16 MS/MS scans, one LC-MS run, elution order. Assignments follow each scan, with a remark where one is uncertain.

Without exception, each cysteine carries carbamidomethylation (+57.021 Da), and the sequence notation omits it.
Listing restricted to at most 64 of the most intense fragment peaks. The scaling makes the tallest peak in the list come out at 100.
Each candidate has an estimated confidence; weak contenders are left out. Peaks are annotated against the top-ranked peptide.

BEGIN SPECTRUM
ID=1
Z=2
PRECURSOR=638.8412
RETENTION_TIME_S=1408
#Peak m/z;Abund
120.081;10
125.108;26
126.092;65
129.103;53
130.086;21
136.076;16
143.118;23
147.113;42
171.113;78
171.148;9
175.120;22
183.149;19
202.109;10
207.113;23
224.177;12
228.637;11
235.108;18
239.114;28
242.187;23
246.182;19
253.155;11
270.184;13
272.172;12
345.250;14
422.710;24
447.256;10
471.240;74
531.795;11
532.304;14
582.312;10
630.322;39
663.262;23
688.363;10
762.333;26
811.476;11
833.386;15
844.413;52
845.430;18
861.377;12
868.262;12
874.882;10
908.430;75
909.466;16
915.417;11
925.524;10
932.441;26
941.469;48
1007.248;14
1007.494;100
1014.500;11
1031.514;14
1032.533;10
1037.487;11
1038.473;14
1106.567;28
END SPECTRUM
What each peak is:
mz,ion
147.113,y1
246.182,y2
345.250,y3
908.430,y8
1007.494,y9
1106.567,y10
171.113,b1
270.184,b2
932.441,b8
1031.514,b9
129.103,y1-H2O
130.086,y1-NH3
833.386,y7-H2O
253.155,b2-NH3
915.417,b8-NH3
143.118,a1
242.187,a2
630.322,p-NH3^2
Candidate peptides:
  [+42.0106]-KVVGCSCVVVK, probability 90%

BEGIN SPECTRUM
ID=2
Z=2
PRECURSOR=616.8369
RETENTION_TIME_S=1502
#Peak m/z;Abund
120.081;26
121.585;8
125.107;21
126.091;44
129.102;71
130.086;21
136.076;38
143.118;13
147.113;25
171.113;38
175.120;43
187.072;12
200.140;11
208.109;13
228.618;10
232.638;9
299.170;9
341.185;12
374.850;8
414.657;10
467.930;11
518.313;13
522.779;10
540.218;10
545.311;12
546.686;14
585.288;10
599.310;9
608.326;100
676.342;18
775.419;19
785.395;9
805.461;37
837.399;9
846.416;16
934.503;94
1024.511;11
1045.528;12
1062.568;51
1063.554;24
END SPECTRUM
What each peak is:
mz,ion
175.120,y1
518.313,y4
805.461,y7
934.503,y8
1062.568,y9
171.113,b1
299.170,b2
846.416,b7
1045.528,y9-NH3
522.779,y9-H2O^2
143.118,a1
608.326,p-NH3^2
Candidate peptides:
  [+42.0106]-KQESTVMVLR, probability 90%

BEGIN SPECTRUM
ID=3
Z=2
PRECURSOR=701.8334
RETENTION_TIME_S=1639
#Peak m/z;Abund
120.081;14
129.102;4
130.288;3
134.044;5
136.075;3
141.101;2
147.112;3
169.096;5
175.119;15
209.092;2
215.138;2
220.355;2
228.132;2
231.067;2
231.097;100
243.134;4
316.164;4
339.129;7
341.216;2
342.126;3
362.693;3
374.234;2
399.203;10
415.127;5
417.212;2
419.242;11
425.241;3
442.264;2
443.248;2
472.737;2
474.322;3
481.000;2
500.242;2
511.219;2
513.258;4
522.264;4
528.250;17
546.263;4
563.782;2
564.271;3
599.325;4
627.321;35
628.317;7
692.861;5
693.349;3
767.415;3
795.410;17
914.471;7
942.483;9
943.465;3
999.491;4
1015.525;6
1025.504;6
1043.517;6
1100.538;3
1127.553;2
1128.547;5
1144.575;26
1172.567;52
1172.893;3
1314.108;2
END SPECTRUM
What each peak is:
mz,ion
134.044,y1
231.097,y2
399.203,b3
528.250,b4
627.321,b5
362.693,b6^2
795.410,b7
942.483,b8
1043.517,b9
522.264,b9^2
1172.567,b10
342.126,y3-H2O
511.219,b4-NH3
1025.504,b9-H2O
513.258,b9-H2O^2
599.325,a5
767.415,a7
1015.525,a9
1144.575,a10
141.101,int(PA-CO)
169.096,int(PA)
316.164,int(PAF)
417.212,int(PAFT)
120.081,immonium F
Candidate peptides:
  NRQEVPAFTEPD, probability 99%

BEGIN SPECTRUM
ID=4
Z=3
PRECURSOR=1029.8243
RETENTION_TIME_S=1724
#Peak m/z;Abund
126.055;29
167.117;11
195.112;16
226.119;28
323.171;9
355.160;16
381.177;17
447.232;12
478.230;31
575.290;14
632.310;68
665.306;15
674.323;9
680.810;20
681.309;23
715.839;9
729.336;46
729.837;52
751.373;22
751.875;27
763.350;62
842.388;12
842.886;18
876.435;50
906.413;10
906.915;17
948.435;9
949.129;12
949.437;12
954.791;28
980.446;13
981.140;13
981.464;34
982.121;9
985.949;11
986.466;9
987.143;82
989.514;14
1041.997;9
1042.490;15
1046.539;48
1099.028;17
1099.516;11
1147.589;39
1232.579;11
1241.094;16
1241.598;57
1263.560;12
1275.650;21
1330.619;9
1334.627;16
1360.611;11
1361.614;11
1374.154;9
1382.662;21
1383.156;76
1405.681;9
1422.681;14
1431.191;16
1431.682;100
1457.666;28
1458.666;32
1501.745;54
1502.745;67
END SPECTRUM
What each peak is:
mz,ion
447.232,y5
575.290,y7
632.310,y8
763.350,y9
876.435,y10
989.514,y11
1046.539,y12
1147.589,y13
1275.650,y14
1501.745,y16
751.373,y16^2
1241.094,y26^2
1382.662,y29^2
1431.191,y30^2
226.119,b3
323.171,b4
1241.598,b14
1457.666,b16
729.336,b16^2
906.413,b19^2
986.466,y21-H2O^2
1232.579,y26-NH3^2
1374.154,y29-NH3^2
167.117,int(PP-CO)
195.112,int(PP)
355.160,int(EQP)
381.177,int(PPGE)
478.230,int(PPPGE)
729.837,b16^2 isotope
751.875,y16^2 isotope
906.915,b19^2 isotope
1383.156,y29^2 isotope
1431.682,y30^2 isotope
1458.666,b16 isotope
1502.745,y16 isotope
Candidate peptides:
  GAPPPGEPGLSHSGSEQPEQTGLLMGGASGGAR selected as M+1, probability 90%

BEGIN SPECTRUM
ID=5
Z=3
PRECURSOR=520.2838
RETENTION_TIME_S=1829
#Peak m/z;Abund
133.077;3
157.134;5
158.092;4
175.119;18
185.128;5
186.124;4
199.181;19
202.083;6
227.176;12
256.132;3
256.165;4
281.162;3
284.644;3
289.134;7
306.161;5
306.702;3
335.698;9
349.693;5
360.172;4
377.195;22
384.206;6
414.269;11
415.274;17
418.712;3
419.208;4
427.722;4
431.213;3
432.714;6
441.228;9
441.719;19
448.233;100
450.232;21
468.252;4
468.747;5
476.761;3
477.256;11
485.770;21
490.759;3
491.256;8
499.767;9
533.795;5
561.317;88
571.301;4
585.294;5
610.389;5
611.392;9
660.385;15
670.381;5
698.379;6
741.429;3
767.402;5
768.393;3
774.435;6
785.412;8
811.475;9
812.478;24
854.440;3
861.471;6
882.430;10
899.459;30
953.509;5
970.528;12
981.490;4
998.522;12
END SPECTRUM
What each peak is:
mz,ion
175.119,y1
306.161,y2
377.195,y3
448.233,y4
561.317,y5
281.162,y5^2
660.385,y6
774.435,y7
861.471,y8
585.294,b4
698.379,b5
349.693,b5^2
785.412,b6
899.459,b7
450.232,b7^2
998.522,b8
499.767,b8^2
158.092,y1-NH3
289.134,y2-NH3
360.172,y3-NH3
431.213,y4-NH3
284.644,b4-NH3^2
767.402,b6-H2O
768.393,b6-NH3
384.206,b6-H2O^2
882.430,b7-NH3
441.228,b7-H2O^2
441.719,b7-NH3^2
981.490,b8-NH3
490.759,b8-H2O^2
491.256,b8-NH3^2
970.528,a8
157.134,int(LA-CO)
185.128,int(LA)
202.083,int(SN)
256.165,int(LAA)
Candidate peptides:
  [+42.0106]-KREELSNVLAAMR, probability 85%

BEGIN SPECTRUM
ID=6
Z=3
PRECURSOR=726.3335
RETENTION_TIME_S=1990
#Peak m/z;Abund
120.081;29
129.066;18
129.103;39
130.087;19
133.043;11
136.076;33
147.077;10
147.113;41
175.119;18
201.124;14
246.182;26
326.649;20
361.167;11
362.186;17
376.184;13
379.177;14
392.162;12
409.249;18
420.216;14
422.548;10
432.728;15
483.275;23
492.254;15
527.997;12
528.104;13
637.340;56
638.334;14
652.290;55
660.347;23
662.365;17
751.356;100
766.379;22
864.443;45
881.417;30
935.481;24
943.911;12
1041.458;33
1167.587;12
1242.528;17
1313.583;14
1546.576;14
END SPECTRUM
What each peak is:
mz,ion
147.113,y1
246.182,y2
409.249,y3
637.340,y5
766.379,y6
881.417,y7
1041.458,y8
1242.528,y10
379.177,b3
492.254,b4
652.290,b5
326.649,b5^2
751.356,b6
376.184,b6^2
864.443,b7
432.728,b7^2
935.481,b8
129.103,y1-H2O
130.087,y1-NH3
361.167,b3-H2O
133.043,immonium C(cam)
136.076,immonium Y
Candidate peptides:
  [+42.0106]-QAHLCVLASNCDEPMYVK, probability 90%

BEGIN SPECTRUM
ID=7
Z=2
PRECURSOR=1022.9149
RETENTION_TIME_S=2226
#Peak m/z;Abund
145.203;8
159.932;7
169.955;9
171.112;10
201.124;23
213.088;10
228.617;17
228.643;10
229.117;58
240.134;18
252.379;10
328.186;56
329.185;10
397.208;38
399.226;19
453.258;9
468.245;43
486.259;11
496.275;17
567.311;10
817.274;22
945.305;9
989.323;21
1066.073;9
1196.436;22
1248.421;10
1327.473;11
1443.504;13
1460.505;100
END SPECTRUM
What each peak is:
mz,ion
817.274,y7
989.323,y9
1248.421,y11
1460.505,y13
229.117,b2
328.186,b3
399.226,b4
486.259,b5
468.245,b5-H2O
567.311,b6-H2O
201.124,a2
171.112,int(VA)
213.088,int(PD)
Candidate peptides:
  DLVASVPDMQGDGEDNHMD, probability 90%

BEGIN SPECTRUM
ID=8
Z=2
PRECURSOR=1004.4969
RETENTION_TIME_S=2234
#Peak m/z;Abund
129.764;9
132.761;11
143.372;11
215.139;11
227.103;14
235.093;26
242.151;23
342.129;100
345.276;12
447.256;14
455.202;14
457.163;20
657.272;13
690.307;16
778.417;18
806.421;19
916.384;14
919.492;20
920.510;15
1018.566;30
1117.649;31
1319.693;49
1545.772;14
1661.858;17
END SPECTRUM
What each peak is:
mz,ion
235.093,y2
242.151,b2
806.421,b7
919.492,b8
1018.566,b9
1117.649,b10
1319.693,b12
1545.772,b14
778.417,a7
215.139,int(IT)
227.103,int(PE)
342.129,int(DPE)
Candidate peptides:
  LQELNAHIVVSDPEDITD, probability 90%

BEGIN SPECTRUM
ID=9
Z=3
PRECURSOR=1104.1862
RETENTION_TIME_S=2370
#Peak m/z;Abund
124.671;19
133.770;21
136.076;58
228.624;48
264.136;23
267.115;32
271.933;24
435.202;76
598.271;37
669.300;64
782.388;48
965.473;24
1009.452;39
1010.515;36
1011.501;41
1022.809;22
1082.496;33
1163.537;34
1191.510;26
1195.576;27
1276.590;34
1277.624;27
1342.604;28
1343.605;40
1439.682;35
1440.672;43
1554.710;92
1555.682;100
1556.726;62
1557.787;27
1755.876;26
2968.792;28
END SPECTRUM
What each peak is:
mz,ion
435.202,y3
598.271,y4
669.300,y5
782.388,y6
1010.515,y8
1195.576,y10
1342.604,y11
1556.726,y13
1009.452,b9
1163.537,b11
1439.682,b13
1554.710,b14
267.115,a2
136.076,immonium Y
1343.605,y11 isotope
Candidate peptides:
  YMSRPVMSGPGLYDPTTIM[+15.9949]NADILAYCQK selected as M+2, probability 90%

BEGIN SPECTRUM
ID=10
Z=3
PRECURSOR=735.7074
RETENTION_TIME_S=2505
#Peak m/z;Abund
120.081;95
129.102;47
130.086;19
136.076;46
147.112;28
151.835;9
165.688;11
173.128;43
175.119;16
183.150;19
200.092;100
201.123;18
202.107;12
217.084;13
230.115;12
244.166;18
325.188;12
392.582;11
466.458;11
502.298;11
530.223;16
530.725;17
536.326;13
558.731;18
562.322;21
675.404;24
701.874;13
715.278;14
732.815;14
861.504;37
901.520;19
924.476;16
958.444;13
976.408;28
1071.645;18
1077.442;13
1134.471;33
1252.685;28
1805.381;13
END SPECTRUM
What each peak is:
mz,ion
147.112,y1
562.322,y5
675.404,y6
861.504,y8
1071.645,y10
536.326,y10^2
715.278,b5
976.408,b7
1077.442,b8
1134.471,b9
129.102,y1-H2O
130.086,y1-NH3
530.223,b8-H2O^2
530.725,b8-NH3^2
558.731,b9-H2O^2
173.128,int(LS-CO)
201.123,int(LS)
230.115,int(TQ)
120.081,immonium F
Candidate peptides:
  [+42.0106]-REEEEFNTGPLSVLTQSVK, probability 25%

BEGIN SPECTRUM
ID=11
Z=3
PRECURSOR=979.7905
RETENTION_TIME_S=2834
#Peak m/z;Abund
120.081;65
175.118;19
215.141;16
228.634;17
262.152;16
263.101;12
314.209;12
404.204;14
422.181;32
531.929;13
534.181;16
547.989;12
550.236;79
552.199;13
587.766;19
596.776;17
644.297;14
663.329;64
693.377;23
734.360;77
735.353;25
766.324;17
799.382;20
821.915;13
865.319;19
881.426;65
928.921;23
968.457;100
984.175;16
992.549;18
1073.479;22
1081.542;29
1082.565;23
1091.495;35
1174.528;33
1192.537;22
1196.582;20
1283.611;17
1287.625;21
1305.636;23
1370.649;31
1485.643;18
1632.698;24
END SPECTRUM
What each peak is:
mz,ion
175.118,y1
262.152,y2
422.181,y3
550.236,y4
663.329,y5
734.360,y6
881.426,y7
968.457,y8
1081.542,y9
1196.582,y10
1283.611,y11
1370.649,y12
1485.643,y13
865.319,b7
1091.495,b9
1192.537,b10
596.776,b10^2
1305.636,b11
928.921,b16^2
1073.479,b9-H2O
1174.528,b10-H2O
587.766,b10-H2O^2
1287.625,b11-H2O
644.297,b11-H2O^2
215.141,int(IT)
263.101,int(FD)
120.081,immonium F
Candidate peptides:
  [+42.0106]-YKDEDGDLITIFDSSDLSFAIQCSR, probability 60%

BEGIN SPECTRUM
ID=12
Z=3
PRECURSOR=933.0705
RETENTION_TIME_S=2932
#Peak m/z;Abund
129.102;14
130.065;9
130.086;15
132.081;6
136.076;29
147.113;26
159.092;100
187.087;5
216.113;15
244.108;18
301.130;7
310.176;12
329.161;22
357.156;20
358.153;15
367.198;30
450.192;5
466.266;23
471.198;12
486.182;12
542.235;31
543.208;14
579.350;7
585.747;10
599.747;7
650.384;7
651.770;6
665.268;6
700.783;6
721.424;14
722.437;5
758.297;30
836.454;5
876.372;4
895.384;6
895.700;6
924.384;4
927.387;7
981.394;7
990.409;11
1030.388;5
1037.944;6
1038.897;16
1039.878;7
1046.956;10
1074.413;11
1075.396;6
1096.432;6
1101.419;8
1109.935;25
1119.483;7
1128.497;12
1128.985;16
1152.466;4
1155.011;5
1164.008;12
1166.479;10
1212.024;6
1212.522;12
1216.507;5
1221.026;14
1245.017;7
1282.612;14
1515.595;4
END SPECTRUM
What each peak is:
mz,ion
147.113,y1
310.176,y2
367.198,y3
466.266,y4
579.350,y5
650.384,y6
721.424,y7
836.454,y8
1282.612,y12
1515.595,b13
129.102,y1-H2O
130.086,y1-NH3
927.387,p-NH3^3
358.153,int(GWN)
136.076,immonium Y
159.092,immonium W
Candidate peptides:
  AGWNAY[+79.9663]IDNLMADGTCQDAAIVGYK, probability 90%

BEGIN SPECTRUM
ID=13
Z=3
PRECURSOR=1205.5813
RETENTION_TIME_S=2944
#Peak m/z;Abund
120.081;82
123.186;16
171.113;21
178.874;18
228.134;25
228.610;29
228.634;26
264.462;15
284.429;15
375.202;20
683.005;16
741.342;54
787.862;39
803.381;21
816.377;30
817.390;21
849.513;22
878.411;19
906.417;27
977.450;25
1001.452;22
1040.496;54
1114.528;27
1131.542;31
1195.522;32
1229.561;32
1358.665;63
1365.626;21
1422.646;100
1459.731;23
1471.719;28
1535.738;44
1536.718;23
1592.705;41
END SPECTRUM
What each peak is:
mz,ion
906.417,y7
977.450,y8
1195.522,y10
1365.626,y12
1422.646,y13
1535.738,y14
171.113,b1
816.377,b7
1001.452,b9
1114.528,b10
1229.561,b11
1592.705,b14
1040.496,b18^2
228.134,int(LN)
375.202,int(FLN)
120.081,immonium F
Candidate peptides:
  [+42.0106]-KLDTNSDGQLDFSEFLNLIGGLAM[+15.9949]ACHDSFLK, probability 40%

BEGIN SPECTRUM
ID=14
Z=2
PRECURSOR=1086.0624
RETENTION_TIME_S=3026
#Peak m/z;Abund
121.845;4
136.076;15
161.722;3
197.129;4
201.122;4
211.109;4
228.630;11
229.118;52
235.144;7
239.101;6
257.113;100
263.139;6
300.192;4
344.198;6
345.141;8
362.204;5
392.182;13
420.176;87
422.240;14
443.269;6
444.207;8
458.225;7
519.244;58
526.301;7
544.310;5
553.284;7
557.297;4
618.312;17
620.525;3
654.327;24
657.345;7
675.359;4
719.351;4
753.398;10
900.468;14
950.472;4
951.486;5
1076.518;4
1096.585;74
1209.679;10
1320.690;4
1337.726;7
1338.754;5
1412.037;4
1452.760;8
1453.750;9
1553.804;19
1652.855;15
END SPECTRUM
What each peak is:
mz,ion
422.240,y3
553.284,y4
654.327,y5
753.398,y6
900.468,y7
1096.585,y9
1209.679,y10
1337.726,y11
1452.760,y12
1553.804,y13
1652.855,y14
257.113,b2
420.176,b3
519.244,b4
618.312,b5
719.351,b6
1320.690,y11-NH3
239.101,b2-H2O
229.118,a2
392.182,a3
197.129,int(PV)
201.122,int(VT)
235.144,int(VY-CO)
263.139,int(VY)
300.192,int(VVT)
344.198,int(PVF)
345.141,int(TDQ)
444.207,int(VTDQ)
458.225,int(TDQI)
544.310,int(PVFVT)
136.076,immonium Y
Candidate peptides:
  [+42.0106]-DVYVVTDQIPVFVTMFQK, probability 90%

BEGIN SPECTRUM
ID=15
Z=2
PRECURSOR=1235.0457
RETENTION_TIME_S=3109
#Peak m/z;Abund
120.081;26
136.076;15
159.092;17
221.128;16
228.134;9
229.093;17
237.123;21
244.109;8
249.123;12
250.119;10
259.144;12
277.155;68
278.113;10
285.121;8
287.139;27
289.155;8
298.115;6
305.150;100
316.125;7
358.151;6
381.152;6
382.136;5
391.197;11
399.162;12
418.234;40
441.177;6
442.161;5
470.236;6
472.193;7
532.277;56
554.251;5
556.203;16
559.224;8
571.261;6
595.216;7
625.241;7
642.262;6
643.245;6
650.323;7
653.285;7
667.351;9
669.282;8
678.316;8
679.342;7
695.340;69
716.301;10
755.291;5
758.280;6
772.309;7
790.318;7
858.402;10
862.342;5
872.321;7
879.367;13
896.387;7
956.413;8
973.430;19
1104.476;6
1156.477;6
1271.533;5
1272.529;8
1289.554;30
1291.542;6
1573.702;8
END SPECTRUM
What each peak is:
mz,ion
237.123,y2
653.285,y6
896.387,y8
305.150,b2
418.234,b3
532.277,b4
695.340,b5
858.402,b6
973.430,b7
1104.476,b8
1289.554,b10
1573.702,b13
879.367,y8-NH3
287.139,b2-H2O
678.316,b5-NH3
956.413,b7-NH3
1271.533,b10-H2O
1272.529,b10-NH3
277.155,a2
221.128,int(TF-CO)
228.134,int(IN)
229.093,int(NN)
244.109,int(GW)
249.123,int(TF)
250.119,int(NY-CO)
278.113,int(NY)
298.115,int(NNS-H2O)
316.125,int(NNS)
358.151,int(GWN)
391.197,int(YIN)
441.177,int(NYY)
442.161,int(YYD)
472.193,int(GWNN)
556.203,int(NYYD)
120.081,immonium F
136.076,immonium Y
159.092,immonium W
Candidate peptides:
  [+42.0106]-VYINYYDMNAANVGWNNSTFA, probability 90%

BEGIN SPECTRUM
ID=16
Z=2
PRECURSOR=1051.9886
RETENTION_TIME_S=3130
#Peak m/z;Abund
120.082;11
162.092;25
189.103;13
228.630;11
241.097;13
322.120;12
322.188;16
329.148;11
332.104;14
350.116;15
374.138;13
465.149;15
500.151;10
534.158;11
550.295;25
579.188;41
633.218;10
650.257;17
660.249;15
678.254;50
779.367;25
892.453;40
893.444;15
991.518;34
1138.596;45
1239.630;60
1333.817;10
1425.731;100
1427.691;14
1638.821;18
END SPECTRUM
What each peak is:
mz,ion
322.188,y2
550.295,y4
779.367,y6
892.453,y7
991.518,y8
1138.596,y9
1239.630,y10
1425.731,y11
1638.821,y13
350.116,b2
465.149,b3
579.188,b4
678.254,b5
332.104,b2-H2O
660.249,b5-H2O
162.092,a1
322.120,a2
650.257,a5
329.148,int(DNV)
120.082,immonium F
Candidate peptides:
  [+42.0106]-FCDNVWTFVLNDVEFR, probability 90%

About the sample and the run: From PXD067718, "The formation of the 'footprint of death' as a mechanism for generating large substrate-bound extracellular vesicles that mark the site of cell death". Source species: Homo sapiens. Sample conditions: strain: A431; treatment: BH3-mimetic cocktail (ABT-737 plus S63845); dose: 2.5 µM ABT-737, 0.5 µM S63845. Proteins were digested with trypsin. These are HCD spectra acquired on Orbitrap Eclipse.